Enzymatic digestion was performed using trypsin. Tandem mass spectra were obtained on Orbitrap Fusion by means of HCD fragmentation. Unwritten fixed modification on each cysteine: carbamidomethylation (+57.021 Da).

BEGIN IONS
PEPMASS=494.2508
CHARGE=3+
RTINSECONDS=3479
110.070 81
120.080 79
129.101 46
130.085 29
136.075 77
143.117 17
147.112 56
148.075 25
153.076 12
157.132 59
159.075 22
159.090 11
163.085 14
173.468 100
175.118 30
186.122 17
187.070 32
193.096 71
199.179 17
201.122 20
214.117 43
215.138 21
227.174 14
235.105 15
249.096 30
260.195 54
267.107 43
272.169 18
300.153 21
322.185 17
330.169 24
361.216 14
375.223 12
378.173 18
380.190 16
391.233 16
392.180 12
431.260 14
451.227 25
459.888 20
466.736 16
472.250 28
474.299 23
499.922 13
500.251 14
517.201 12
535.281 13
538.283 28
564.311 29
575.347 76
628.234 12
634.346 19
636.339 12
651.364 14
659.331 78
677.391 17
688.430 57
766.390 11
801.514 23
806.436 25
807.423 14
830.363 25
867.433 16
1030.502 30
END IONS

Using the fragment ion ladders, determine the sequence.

With m/z 494.2508 and charge 3+, the precursor has a neutral mass of 1479.731 Da.

y-ion series, C-terminus onward, starting at 19.018 (water plus a proton):
y1 147.112: +128.094 = K
y2 260.195: +113.083 = L/I
y3 375.223: +115.028 = D
y4 538.283: +163.060 = Y
y5 651.364: +113.081 = L/I
y6 766.390: +115.026 = D
y7 867.433: +101.043 = T
y8 1030.502: +163.069 = Y
Remaining mass between the last y ion and MH+: 450.24 = an unread stretch

Series: b; read from: N-terminus; start: a proton (1.007):
b(n) 451.227: +450.220 = an unread stretch
b(n) 830.363: +379.136 = an unread stretch

Together the steps give [450.220]YTDLYDLK, with each open stretch written as its mass. Leu and Ile weigh the same, so both are written L.

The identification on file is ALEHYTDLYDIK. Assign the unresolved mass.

- ALEH: calculated 450.223, observed 450.220
The whole peptide comes to 1479.725 Da, against 1479.731 measured.

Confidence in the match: very strong, 99%
Labelled peaks: 147.112 is y1 | 260.195 is y2 | 375.223 is y3 | 538.283 is y4 | 651.364 is y5 | 766.390 is y6 | 867.433 is y7 | 1030.502 is y8 | 451.227 is b4 | 830.363 is b7 | 129.101 is y1-H2O | 130.085 is y1-NH3 | 634.346 is y5-NH3 | 157.132 is a2 | 380.190 is internal-LEH | 392.180 is internal-DLY | 517.201 is internal-HYTD | 110.070 is immonium H | 136.075 is immonium Y